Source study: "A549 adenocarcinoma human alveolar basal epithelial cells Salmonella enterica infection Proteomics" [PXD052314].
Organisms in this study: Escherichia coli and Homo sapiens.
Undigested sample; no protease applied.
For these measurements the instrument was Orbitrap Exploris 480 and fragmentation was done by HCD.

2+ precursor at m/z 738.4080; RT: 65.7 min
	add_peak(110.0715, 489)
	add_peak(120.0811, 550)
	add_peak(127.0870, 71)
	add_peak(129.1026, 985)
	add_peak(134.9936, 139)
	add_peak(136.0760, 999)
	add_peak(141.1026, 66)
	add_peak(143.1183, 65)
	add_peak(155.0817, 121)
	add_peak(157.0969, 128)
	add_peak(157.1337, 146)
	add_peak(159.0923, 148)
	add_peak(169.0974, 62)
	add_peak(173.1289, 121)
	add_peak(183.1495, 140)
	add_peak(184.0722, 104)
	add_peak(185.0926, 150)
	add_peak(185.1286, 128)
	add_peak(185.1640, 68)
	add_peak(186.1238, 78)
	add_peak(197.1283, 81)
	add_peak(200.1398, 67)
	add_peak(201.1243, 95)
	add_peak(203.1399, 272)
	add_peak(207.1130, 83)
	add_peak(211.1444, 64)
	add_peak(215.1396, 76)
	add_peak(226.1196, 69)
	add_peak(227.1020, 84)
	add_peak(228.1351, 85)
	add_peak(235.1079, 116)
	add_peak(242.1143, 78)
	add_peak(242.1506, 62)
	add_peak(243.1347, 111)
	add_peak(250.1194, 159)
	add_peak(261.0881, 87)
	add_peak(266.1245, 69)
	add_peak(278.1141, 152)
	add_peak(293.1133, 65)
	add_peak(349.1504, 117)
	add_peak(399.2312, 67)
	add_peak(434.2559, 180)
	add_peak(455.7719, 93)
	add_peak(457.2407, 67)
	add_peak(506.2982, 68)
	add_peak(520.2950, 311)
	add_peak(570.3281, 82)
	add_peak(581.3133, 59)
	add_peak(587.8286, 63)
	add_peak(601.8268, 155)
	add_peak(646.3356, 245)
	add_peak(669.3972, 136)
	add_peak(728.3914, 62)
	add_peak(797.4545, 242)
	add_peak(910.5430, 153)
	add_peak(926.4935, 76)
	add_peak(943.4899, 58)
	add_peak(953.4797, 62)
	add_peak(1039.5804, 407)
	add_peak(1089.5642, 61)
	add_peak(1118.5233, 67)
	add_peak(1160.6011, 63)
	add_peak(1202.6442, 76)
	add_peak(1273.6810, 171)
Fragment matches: 203.14 is y(2)+, 185.09 is b(2)+, 457.24 is b(5)+, 570.33 is b(6)+, 669.40 is b(7)+, 797.45 is b(8)+, 399.23 is b(8)++, 910.54 is b(9)+, 455.77 is b(9)++, 1039.58 is b(10)+, 520.30 is b(10)++, 1202.64 is b(11)+, 601.83 is b(11)++, 1273.68 is b(12)+, 185.13 is y(2)-H2O+, 157.10 is a(2)+, 242.11 is int PSG, 136.08 is imm Y
Call: SPSGKLVQIEYALA (almost certain)
Chemical formula: C67H110N16O21 | Mass error: -1.1 ppm | Share of listed intensity explained: 38% | Bond coverage: 9 of 13 | Protein: Proteasome subunit alpha type-2 (PSMA2, P25787) | Protein positions: 14-27 | Protein's organism: Homo sapiens | Order not fixed by the main ion series: S1-P2, S3-K5, L13-A14